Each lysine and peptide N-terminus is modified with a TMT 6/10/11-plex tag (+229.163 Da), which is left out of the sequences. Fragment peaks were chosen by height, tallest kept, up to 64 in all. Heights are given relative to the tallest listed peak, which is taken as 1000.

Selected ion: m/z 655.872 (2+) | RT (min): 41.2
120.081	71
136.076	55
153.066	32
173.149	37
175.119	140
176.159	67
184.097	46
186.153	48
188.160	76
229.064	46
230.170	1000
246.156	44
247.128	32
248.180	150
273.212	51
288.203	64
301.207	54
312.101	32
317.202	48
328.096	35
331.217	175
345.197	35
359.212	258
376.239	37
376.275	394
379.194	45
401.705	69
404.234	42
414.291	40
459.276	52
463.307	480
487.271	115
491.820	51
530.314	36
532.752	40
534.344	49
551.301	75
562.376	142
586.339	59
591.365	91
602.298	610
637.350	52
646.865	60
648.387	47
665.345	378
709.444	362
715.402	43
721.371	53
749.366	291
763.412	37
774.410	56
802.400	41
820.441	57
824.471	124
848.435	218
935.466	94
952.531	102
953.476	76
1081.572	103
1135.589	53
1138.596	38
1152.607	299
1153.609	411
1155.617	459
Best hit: EQDFVSK, very strong
Modifications: only the fixed ones
Molecular formula: C53[13C]8H97N11[15N]2O18
Theoretical neutral mass: 1309.7284 Da
Share of listed intensity explained: 55%
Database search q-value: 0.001
Protein: P120 catenin (p120ctn, Q7PLI0)
Protein's organism: Drosophila melanogaster
Order not fixed by the main ion series: none
Fragment annotation:
| m/z | ion |
|---|---|
| 376.275 | y(1) |
| 463.307 | y(2) |
| 562.376 | y(3) |
| 709.444 | y(4) |
| 824.471 | y(5) |
| 952.531 | y(6) |
| 359.212 | b(1) |
| 487.271 | b(2) |
| 602.298 | b(3) |
| 749.366 | b(4) |
| 848.435 | b(5) |
| 935.466 | b(6) |
| 331.217 | a(1) |
| 459.276 | a(2) |
| 721.371 | a(4) |
| 820.441 | a(5) |
| 646.865 | precursor-H2O++ |
| 120.081 | imm F |
| 230.170 | intact tag |

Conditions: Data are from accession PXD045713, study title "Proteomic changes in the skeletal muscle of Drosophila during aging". Sample species: Drosophila melanogaster. The sample: run type: fraction series; strain: w1118; material: thorax (skeletal muscle), male; mixed conditions: age 1 week and 8 weeks; fraction: 7. enzyme=trypsin. Fragmentation: HCD; instrument: Orbitrap Fusion.